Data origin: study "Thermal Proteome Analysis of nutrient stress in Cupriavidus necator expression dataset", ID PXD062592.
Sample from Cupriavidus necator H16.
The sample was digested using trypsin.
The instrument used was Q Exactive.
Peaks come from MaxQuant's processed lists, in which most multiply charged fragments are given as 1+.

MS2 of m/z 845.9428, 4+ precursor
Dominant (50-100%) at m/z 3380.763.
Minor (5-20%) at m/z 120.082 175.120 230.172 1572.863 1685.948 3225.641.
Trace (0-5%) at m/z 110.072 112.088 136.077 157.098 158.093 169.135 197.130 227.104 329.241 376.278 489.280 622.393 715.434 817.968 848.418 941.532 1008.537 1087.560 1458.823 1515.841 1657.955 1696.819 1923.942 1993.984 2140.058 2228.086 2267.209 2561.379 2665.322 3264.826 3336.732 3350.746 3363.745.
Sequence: no peptide assigned
Measured neutral mass: 3379.742 Da